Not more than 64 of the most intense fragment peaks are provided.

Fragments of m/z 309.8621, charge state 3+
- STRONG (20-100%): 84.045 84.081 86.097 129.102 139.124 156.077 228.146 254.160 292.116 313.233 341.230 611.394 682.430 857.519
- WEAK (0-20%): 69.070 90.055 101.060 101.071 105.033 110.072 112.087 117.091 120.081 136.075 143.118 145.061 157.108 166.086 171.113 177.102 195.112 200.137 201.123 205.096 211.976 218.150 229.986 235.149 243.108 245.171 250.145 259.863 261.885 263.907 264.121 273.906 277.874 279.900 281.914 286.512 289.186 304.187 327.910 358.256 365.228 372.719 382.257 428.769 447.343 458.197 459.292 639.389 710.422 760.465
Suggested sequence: RPKSGIAKA
P(correct): 0.99
Mods: none
Molecular formula: C40H74N14O11
Matched intensity: 35%
Bond coverage: 6 of 8
From protein: Chromodomain-helicase-DNA-binding protein 9 (CHD9, Q3L8U1)
Residues: 2633-2641
Organism: Homo sapiens
Peaks accounted for: 90.055: y1 +A, 218.150: y2 +K, 289.186: y3 +A, 459.292: y5 +GI, 254.160: b2 +RP, 382.257: b3 +K, 235.149: b4^2 +S, 639.389: b6 +GI, 710.422: b7 +A, 201.123: y2-17, 365.228: b3-17, 611.394: a6, 682.430: a7, 304.187: precursor-17^3, 84.081: immonium K-17, 86.097: immonium L/I, 112.087: immonium R-17

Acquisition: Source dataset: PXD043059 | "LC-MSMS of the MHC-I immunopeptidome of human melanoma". The sample under study is from Homo sapiens. Conditions of this sample: extract: MHC class I immunoprecipitated peptides. Which protease was used? None; the peptides were measured undigested. Tandem mass spectra were obtained on orbitrap.